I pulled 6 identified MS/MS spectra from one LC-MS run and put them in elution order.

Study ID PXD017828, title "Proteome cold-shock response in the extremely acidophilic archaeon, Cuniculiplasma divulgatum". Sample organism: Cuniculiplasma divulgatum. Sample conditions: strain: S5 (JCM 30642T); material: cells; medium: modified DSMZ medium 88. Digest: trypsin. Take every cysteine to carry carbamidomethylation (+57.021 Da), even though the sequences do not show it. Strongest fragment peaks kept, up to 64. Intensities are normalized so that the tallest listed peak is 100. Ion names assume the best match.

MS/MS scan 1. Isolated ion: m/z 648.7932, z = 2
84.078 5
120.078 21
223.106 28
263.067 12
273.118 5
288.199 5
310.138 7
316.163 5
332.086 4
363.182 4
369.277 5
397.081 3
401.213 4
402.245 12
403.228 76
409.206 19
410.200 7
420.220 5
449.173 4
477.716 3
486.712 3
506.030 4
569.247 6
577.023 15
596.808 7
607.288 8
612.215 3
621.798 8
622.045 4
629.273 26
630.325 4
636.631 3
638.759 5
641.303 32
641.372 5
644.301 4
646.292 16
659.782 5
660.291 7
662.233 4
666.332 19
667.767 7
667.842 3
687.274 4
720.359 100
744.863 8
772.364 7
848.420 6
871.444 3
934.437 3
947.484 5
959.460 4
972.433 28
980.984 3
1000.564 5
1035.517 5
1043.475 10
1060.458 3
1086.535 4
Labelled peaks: y3 = 363.182; y6 = 720.359; y7 = 848.420; y8 = 947.484; b2 = 263.067; b4 = 449.173; b3-H2O = 332.086
Peptide call: M(+15.99)DSVQPPYSEK, 99%
Order taken from the database: M1-D2, P6-Y8, S9-K11

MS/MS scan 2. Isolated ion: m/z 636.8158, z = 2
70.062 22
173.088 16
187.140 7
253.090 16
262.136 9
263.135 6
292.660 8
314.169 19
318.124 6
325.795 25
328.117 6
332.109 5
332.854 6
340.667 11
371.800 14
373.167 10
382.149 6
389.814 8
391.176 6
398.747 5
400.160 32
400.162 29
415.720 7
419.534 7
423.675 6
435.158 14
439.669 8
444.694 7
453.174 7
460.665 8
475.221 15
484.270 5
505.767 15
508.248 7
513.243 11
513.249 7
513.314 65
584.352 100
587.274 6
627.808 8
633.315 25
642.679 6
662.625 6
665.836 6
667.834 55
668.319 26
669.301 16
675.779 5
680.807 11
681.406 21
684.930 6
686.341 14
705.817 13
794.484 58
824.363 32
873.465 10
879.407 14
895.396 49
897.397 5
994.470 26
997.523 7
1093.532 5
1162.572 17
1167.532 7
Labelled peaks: y2 = 262.136; y3 = 391.176; y8 = 873.465; y9++ = 505.767; b3 = 400.162; b4 = 513.243; y3-H2O = 373.167; y5-NH3 = 587.274; b3-H2O = 382.149; b9-NH3 = 994.470; precursor-H2O++ = 627.808
Peptide call: FDHIVGNVEDK, 90%
Order taken from the database: F1-D2, V5-V8, D10-K11

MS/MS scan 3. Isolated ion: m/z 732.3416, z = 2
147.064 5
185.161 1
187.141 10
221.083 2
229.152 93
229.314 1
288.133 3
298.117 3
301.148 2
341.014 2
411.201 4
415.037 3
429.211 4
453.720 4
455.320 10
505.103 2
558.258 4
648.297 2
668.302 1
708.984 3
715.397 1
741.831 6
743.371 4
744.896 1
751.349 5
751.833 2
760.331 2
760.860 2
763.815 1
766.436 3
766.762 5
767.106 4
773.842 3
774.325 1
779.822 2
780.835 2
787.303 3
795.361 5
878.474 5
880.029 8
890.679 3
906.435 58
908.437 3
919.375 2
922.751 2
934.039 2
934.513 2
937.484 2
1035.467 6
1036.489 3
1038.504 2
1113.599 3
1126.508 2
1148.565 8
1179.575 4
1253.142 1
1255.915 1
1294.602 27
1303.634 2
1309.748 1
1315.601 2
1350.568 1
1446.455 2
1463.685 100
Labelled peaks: y7 = 906.435; y7++ = 453.720; y8 = 1035.467; y9 = 1148.565; b3 = 429.211; b4 = 558.258; b2-H2O = 298.117; b3-H2O = 411.201; a2 = 288.133; precursor = 1463.685
Peptide call: EWLEPDYEQVR, 90%
Order taken from the database: E1-W2, P5-R11

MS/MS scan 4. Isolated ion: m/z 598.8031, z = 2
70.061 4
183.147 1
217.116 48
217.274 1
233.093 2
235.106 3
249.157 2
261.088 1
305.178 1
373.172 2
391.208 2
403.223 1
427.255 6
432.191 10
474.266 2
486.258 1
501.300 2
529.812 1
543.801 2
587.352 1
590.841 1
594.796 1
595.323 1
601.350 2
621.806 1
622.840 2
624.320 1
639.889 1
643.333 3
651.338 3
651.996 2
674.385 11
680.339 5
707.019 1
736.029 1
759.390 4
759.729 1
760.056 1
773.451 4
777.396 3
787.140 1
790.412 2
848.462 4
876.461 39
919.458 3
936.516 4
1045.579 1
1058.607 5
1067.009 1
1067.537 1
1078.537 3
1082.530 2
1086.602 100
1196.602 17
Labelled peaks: y3 = 403.223; y4 = 474.266; y5 = 587.352; y6 = 674.385; y7 = 773.451; y8 = 936.516; y9 = 1067.537; b2 = 261.088; a2 = 233.093; precursor = 1196.602
Peptide call: EMYVSIALDR, 90%
Order taken from the database: L8-R10

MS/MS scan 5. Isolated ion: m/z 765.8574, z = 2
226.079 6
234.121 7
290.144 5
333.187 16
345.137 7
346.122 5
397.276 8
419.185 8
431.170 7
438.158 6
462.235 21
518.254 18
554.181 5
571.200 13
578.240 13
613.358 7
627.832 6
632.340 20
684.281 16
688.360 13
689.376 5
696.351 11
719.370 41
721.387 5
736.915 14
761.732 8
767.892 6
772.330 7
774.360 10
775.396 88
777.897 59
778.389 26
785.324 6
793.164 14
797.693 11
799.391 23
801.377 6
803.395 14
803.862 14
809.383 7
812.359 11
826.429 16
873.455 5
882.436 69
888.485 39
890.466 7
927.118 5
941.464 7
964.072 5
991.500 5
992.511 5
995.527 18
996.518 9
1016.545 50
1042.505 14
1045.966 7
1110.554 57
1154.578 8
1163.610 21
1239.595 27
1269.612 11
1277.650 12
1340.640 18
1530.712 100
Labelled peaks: y4 = 518.254; y8 = 890.466; y9 = 991.500; y10 = 1154.578; y11 = 1269.612; y8-NH3 = 873.455; a2 = 234.121; precursor = 1530.712; y9 13C = 992.511
Peptide call: NFDYTTSLADDIR, 90%
Order taken from the database: N1-F2, T6-A9, D10-R13

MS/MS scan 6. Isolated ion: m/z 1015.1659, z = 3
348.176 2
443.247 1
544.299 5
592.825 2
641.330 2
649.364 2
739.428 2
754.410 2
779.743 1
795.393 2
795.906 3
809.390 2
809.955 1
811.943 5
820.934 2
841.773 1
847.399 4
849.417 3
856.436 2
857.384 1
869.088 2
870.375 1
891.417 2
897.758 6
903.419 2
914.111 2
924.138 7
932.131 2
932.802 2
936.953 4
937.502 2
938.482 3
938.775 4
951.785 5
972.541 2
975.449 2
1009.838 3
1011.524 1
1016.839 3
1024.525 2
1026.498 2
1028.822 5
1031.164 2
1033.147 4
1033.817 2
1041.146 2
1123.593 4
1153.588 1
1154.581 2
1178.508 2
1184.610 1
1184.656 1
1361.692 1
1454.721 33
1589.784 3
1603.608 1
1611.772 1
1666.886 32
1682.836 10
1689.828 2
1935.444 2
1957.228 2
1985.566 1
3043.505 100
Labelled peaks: y9 = 937.502; y10 = 1024.525; y11 = 1153.588; y14 = 1454.721; y15++ = 809.390; b7 = 641.330; b8 = 754.410; b12 = 1184.610; b15 = 1589.784; b10-H2O = 938.482; precursor = 3043.505
Peptide call: DIGGQGLLTTDIQNYPGFESISGFDLASK, 90%
Order taken from the database: D1-L7, T9-I12, Q13-N14, P16-F18, I21-K29